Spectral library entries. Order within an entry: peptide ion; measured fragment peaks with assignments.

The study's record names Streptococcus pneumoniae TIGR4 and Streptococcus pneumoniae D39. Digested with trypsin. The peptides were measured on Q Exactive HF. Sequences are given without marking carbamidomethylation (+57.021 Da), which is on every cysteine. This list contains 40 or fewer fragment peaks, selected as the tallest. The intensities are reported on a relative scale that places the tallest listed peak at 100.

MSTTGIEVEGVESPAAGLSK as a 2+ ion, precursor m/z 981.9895
168.734 (rel. 10)
185.094 (rel. 14) = SP internal
234.148 (rel. 14) = y2
302.114 (rel. 14) = b3-H2O
329.145 (rel. 14)
382.244 (rel. 12)
404.251 (rel. 37) = y4
475.291 (rel. 28) = y5
554.258 (rel. 12)
625.339 (rel. 13)
643.377 (rel. 100) = y7
644.372 (rel. 31)
652.317 (rel. 14)
730.400 (rel. 48) = y8
841.420 (rel. 15)
859.443 (rel. 32) = y9
860.464 (rel. 21)
958.506 (rel. 16) = y10
1015.540 (rel. 60) = y11
1126.577 (rel. 13) = y12-H2O
1144.562 (rel. 52) = y12
1145.597 (rel. 37)
1243.652 (rel. 35) = y13
1372.676 (rel. 40) = y14
1373.721 (rel. 23)
Confidence: 0.99

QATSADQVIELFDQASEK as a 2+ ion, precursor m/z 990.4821
147.115 (rel. 21) = y1
155.081 (rel. 27)
172.109 (rel. 44) = a2
182.092 (rel. 29) = b2-H2O
183.077 (rel. 23) = b2-NH3
200.103 (rel. 51) = b2
243.134 (rel. 22) = IE internal
244.094 (rel. 33) = DQ internal
274.105 (rel. 19)
283.140 (rel. 25) = b3-H2O
284.127 (rel. 43) = b3-NH3
301.150 (rel. 18) = b3
315.127 (rel. 18) = ADQ internal
335.134 (rel. 41)
353.147 (rel. 54)
363.189 (rel. 40) = y3
375.154 (rel. 19)
402.156 (rel. 19)
424.184 (rel. 65)
434.221 (rel. 46) = y4
442.191 (rel. 31) = b5-NH3
485.199 (rel. 23)
539.212 (rel. 21)
544.275 (rel. 22) = y5-H2O
545.255 (rel. 47) = y5-NH3
556.239 (rel. 37) = b6-H2O
557.232 (rel. 35)
562.274 (rel. 69) = y5
677.306 (rel. 45) = y6
684.295 (rel. 32) = b7-H2O
784.337 (rel. 46) = b8-NH3
824.372 (rel. 69) = y7
825.390 (rel. 21)
937.458 (rel. 63) = y8
938.444 (rel. 31)
1066.495 (rel. 62) = y9
1179.610 (rel. 100) = y10
1180.586 (rel. 65)
1181.573 (rel. 21)
1278.658 (rel. 35) = y11
Confidence: 0.99

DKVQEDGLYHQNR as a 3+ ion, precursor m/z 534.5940
129.102 (rel. 100)
136.075 (rel. 36) = immonium Y
147.112 (rel. 13)
175.118 (rel. 15) = y1
184.109 (rel. 16)
209.091 (rel. 34)
221.084 (rel. 23)
226.120 (rel. 56) = b2-H2O
228.134 (rel. 15) = VQ internal
241.084 (rel. 12)
244.124 (rel. 21)
277.641 (rel. 34) = y4 2+
278.736 (rel. 12)
343.196 (rel. 18) = b3
344.195 (rel. 12)
359.174 (rel. 15) = y5 2+
400.192 (rel. 15) = y3-NH3
413.133 (rel. 19)
416.193 (rel. 18)
417.220 (rel. 49) = y3
537.250 (rel. 12) = y4-NH3
554.279 (rel. 72) = y4
618.318 (rel. 20)
621.777 (rel. 34) = y10-NH3 2+
622.295 (rel. 16)
717.347 (rel. 45) = y5
887.445 (rel. 19) = y7
1002.449 (rel. 16)
1131.506 (rel. 15) = y9
Confidence: 0.98